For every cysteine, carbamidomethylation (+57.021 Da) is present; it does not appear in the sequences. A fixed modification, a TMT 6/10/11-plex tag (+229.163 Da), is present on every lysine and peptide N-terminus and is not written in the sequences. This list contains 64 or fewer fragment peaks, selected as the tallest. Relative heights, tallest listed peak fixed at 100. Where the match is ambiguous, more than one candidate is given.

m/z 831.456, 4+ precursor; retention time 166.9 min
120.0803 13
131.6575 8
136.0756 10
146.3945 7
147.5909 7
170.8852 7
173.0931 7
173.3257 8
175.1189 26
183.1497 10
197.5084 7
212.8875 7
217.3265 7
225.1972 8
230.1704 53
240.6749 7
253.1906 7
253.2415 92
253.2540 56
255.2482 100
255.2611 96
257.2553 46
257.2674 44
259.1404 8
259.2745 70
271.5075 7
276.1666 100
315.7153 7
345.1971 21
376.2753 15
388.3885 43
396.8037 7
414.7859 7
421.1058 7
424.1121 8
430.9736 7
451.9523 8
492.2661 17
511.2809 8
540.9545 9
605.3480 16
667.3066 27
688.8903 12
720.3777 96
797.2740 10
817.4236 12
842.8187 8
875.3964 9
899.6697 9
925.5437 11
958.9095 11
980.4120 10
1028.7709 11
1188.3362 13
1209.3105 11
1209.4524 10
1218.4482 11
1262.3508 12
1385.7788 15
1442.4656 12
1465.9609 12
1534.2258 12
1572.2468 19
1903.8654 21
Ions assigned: 175.1189 [y_1], 276.1666 [y_2], 667.3066 [y_5], 345.1971 [b_1], 492.2661 [b_2], 605.3480 [b_3], 720.3777 [b_4], 817.4236 [b_5], 259.1404 [y_2-NH3], 120.0803 [F immonium], 230.1704 [whole tag]
Best hit: DFIDPIVEKEELSKPLDEFDTR
Conf.: probable
Share of listed intensity explained: 28% | Cleavages seen: 8 of 21 | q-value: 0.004 | From protein: Small subunit ribosomal protein S7 (MGAL_10B003314, A0A8B6E118) | Residues: 37-58 | Species: Mytilus galloprovincialis | Observed mass: 3321.795 Da

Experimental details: The sample was prepared from Mytilus galloprovincialis. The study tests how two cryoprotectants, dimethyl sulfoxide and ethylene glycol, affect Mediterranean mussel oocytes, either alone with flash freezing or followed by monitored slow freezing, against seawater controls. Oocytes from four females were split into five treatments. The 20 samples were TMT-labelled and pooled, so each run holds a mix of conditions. The sample: material: oocytes; multiplexed conditions: seawater control, DMSO 1.5 M, ethylene glycol 1.5 M, each cryoprotectant with flash freezing or monitored slow freezing; fraction: 4. Protein digestion was performed with trypsin. Source instrument: LTQ Orbitrap Elite.